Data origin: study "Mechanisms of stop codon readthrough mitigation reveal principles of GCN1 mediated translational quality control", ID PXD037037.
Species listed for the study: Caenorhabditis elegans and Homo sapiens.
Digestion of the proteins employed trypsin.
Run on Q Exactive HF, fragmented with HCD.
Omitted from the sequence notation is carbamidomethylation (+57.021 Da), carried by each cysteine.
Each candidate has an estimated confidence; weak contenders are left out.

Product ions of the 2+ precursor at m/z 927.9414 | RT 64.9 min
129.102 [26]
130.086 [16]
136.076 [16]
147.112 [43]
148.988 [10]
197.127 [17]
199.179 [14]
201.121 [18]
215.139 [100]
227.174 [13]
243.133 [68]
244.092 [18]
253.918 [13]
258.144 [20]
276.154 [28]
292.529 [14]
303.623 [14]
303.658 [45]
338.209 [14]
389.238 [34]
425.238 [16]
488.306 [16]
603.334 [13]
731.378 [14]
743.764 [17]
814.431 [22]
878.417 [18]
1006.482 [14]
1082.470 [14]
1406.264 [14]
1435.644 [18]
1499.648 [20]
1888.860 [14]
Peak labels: y1 = 147.112, y2 = 276.154, y3 = 389.238, y4 = 488.306, y5 = 603.334, y7 = 878.417, y8 = 1006.482, y12 = 1499.648, b2 = 243.133, y1-H2O = 129.102, y1-NH3 = 130.086, y2-H2O = 258.144, y7-CH4SO = 814.431, b3-H2O = 338.209, b4-H2O = 425.238, a2 = 215.139, internal IL-CO = 199.179, internal LS = 201.121, internal IL = 227.174, internal DQ = 244.092, imm. Y = 136.076
Candidate: EILSDQYQM[+15.9949]QDVLEK
Assignment confidence: 99%
PTMs: oxidation on M9 | Calculated monoisotopic mass: 1853.8717 Da | Mass error: -1.9 ppm | Intensity explained: 73% | Source protein: Spindle and centriole-associated protein 1 (SPICE1, Q8N0Z3) | Neutral mass: 1853.868 Da | Residues whose order the peaks leave open: E1-I2, S4-Y7, M9-Q10